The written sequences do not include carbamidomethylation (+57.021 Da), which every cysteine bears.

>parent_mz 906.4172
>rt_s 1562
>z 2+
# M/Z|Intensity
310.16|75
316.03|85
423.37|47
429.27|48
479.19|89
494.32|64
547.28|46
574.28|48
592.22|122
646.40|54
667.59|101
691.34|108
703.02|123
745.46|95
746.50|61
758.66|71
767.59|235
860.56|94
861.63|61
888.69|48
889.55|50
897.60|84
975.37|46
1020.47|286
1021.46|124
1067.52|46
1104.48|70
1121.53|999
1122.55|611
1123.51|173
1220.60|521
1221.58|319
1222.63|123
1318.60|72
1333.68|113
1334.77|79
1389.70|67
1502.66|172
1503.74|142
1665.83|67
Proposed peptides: {"YDEALVTCDNHAIYK": 0.99}
PTMs: only the fixed ones | Monoisotopic mass: 1810.8196 Da | Mass error: +0.1 ppm | Explained intensity: 86% | Bond coverage: 12 of 14 | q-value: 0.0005 | Source protein: Glutamine synthetase (glnA4, A0A045IFV7) | Position in protein: 222-236 | Species: Mycobacterium tuberculosis | Precursor neutral mass: 1810.820 Da
Annotation: 310.16 (y2), 423.37 (y3), 479.19 (b4), 494.32 (y4), 574.28 (b5-18), 592.22 (b5), 667.59 (y11^2), 691.34 (b6), 703.02 (y12^2), 745.46 (y6), 767.59 (y13^2), 860.56 (y7), 861.63 (y7 M+1), 897.60 (prec-18^2), 1020.47 (y8), 1021.46 (y8 M+1), 1067.52 (b9), 1104.48 (y9-17), 1121.53 (y9), 1122.55 (y9 M+1), 1220.60 (y10), 1221.58 (y10 M+1), 1318.60 (b11), 1333.68 (y11), 1334.77 (y11 M+1), 1389.70 (b12), 1502.66 (b13), 1503.74 (b13 M+1), 1665.83 (b14)

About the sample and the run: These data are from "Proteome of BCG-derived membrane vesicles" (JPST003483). Species sampled: Mycobacterium tuberculosis variant bovis BCG. The proteomes of membrane vesicles (extracellular vesicles) from Mycobacterium bovis BCG were compared between two culture conditions: static culture in Sauton's medium, used for vaccine production, and planktonic culture in Mueller-Hinton II broth. Two samples came from each condition. Conditions of this sample: strain: BCG; material: membrane vesicles; extract: SDS-PAGE in-gel tryptic digest. The proteins had been digested by trypsin. Acquisition was done on LTQ Orbitrap Velos Pro. Low-resolution MS/MS; allow 0.5 m/z on fragment masses.